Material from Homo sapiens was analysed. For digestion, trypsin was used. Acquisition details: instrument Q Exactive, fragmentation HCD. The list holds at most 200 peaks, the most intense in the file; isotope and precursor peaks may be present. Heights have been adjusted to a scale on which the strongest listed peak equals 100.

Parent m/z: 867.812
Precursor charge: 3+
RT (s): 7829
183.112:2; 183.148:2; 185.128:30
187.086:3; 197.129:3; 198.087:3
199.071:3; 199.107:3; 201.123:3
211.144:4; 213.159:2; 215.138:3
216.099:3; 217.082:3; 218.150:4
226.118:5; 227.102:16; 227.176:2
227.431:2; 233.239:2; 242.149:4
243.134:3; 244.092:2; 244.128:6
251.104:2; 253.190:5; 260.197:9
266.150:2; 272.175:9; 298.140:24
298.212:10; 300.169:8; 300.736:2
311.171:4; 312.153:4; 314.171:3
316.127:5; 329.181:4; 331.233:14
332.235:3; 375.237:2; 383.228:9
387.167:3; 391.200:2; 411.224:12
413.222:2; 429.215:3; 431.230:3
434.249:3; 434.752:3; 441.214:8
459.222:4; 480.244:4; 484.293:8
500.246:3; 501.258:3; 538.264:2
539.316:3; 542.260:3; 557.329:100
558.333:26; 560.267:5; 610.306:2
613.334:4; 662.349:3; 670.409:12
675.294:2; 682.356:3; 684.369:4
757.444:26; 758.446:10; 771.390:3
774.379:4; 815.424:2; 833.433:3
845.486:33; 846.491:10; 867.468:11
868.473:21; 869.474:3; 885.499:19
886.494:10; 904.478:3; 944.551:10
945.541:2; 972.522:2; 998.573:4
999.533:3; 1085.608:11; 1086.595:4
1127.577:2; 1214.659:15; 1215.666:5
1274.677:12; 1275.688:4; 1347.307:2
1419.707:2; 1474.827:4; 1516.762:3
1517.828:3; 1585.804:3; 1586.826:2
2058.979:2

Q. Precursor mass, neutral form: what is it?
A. Take the m/z, subtract 1.00728, multiply what remains by 3, and you get 2600.414 Da.

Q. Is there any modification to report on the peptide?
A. No modification to report.

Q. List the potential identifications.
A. LAIWEASLDKFIESIQSIPEALK [99%]

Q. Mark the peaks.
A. internal-SL-H2O (183.112), internal-IP-CO (183.148), b2 (185.128), internal-QS-H2O (198.087), internal-ES-H2O (199.071), internal-PE-CO (199.107), internal-SL (201.123), internal-IP (211.144), internal-IE-CO (215.138), internal-QS (216.099), internal-ES (217.082), internal-PE (227.102), internal-IQ (242.149), internal-IE (243.134), internal-DK (244.128), y2 (260.197), internal-IW-CO (272.175), internal-PEA (298.140), b3 (298.212), internal-IW (300.169), internal-SIQ-H2O (311.171), internal-EAL (314.171), internal-WE (316.127), internal-SIQ (329.181), y3 (331.233), y3 isotope (332.235), internal-WEA (387.167), internal-DKF (391.200), internal-IPEA (411.224), internal-IWE (429.215), y8-H2O²⁺ (434.249), y8-H2O²⁺ isotope (434.752), b4 (484.293), internal-AIWE (500.246), y5-H2O (539.316), y5 (557.329), y5 isotope (558.333), b5 (613.334), y6 (670.409), b6 (684.369), y7 (757.444), y7 isotope (758.446), y8 (885.499), y8 isotope (886.494), y10 (1085.608), b20-NH3²⁺ (1127.577), y11 (1214.659), y11 isotope (1215.666), b11 (1274.677), b11 isotope (1275.688), y13 (1474.827), b14-NH3 (1586.826)

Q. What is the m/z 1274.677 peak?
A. m/z 1274.677, ion b11, the first 11 residues (LAIWEASLDKF), charge 1+.

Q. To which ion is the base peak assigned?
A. The peak at m/z 557.329 is the ion y5, which here means the last 5 residues (PEALK), charge 1+.

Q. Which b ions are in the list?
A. b2, b3, b4, b5, b6 and b11.